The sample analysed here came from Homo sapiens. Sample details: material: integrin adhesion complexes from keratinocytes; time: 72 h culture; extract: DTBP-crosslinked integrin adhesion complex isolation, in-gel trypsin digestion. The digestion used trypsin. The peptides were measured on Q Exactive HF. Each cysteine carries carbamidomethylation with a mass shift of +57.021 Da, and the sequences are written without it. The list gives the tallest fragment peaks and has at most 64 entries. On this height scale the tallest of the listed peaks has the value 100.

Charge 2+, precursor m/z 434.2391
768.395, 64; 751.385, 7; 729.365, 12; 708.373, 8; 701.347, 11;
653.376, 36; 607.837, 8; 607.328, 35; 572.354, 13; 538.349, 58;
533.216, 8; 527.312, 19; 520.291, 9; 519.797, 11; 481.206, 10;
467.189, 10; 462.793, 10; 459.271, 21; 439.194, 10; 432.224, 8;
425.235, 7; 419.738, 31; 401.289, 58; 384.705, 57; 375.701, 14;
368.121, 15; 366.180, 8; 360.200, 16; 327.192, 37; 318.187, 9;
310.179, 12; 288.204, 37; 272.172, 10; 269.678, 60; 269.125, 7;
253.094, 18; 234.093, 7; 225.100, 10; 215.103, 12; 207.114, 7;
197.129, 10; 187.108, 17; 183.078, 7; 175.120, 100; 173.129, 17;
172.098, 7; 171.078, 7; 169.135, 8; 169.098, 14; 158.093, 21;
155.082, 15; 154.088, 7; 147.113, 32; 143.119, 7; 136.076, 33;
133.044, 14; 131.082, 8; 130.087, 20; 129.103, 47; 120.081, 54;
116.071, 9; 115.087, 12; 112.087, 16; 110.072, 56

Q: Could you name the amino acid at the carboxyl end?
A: Arginine, i.e. R.

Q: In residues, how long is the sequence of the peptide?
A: Number of residues: 7.

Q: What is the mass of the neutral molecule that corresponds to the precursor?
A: With 1.00728 as the proton mass, (m/z − 1.00728) × 2 = 866.464 Da.

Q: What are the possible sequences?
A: VDDHIIR
Confidence: confident, 99%
Not ruled out: none

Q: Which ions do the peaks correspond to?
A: {"imm(H)": 110.072, "imm(R-NH3)": 112.087, "y1-NH3": 158.093, "y1": 175.120, "a2": 187.108, "b2": 215.103, "internal DH-CO": 225.100, "internal DH": 253.094, "y4^2": 269.678, "y2": 288.204, "y5-H2O^2": 318.187, "y5^2": 327.192, "internal DHI": 366.180, "internal DDH": 368.121, "y6-H2O^2": 375.701, "y6^2": 384.705, "y3": 401.289, "prec-H2O^2": 425.235, "a4": 439.194, "b4": 467.189, "internal DDHI": 481.206, "y4": 538.349, "y5": 653.376, "y6": 768.395}

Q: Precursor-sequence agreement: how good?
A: The calculated value is m/z 434.2378, and the resulting error is +3.0 ppm.

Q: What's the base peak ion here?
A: The signal at m/z 175.120 corresponds to y1, namely the last residue (R), charge 1+.

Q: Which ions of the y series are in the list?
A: y1, y2, y3, y4, y5 and y6.

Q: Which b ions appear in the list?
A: b2 and b4.